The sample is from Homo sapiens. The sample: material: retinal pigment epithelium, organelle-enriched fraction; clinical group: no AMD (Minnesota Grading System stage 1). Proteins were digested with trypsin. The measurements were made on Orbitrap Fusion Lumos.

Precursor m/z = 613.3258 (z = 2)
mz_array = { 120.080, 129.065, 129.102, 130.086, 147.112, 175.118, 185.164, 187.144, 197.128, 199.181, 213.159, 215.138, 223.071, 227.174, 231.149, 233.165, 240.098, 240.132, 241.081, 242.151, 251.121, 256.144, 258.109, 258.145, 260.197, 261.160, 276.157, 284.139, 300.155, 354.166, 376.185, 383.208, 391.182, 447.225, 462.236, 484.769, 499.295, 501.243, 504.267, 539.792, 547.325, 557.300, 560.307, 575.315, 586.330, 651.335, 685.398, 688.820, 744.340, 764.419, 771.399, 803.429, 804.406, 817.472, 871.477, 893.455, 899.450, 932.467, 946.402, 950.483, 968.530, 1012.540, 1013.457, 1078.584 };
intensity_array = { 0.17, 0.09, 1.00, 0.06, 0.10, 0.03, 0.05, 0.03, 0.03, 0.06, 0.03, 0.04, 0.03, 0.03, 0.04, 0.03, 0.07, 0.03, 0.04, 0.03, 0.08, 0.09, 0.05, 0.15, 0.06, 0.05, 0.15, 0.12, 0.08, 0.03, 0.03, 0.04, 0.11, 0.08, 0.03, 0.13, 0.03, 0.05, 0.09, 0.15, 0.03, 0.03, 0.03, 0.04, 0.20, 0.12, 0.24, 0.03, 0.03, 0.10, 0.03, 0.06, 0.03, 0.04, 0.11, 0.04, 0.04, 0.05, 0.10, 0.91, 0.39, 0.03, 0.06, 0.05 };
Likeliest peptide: FKGEIFLDEK
Confidence: 99%
Modifications: none; Molecular formula: C58H88N12O17; Calculated monoisotopic mass: 1224.6390 Da; Precursor error: -1.6 ppm; Explained intensity: 57%; Backbone bonds with an ion: 8 of 9; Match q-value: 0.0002; Taxon: Homo sapiens; Precursor neutral mass: 1224.637 Da; Residues whose order the peaks leave open: K2-G3
Peak identities: 120.08: Imm-F | 129.10: y1-H2O | 130.09: y1-NH3 | 147.11: y1 | 258.15: y2-H2O | 276.16: y2 | 300.16: int GEI | 376.19: int FLD | 391.18: y3 | 447.23: int GEIF | 462.24: b4 | 504.27: y4 | 539.79: y9²⁺ | 547.33: a5 | 557.30: b5-H2O | 575.32: b5 | 651.34: y5 | 764.42: y6 | 817.47: b7-H2O | 893.46: y7 | 932.47: y8-H2O | 950.48: b8 | 1078.58: y9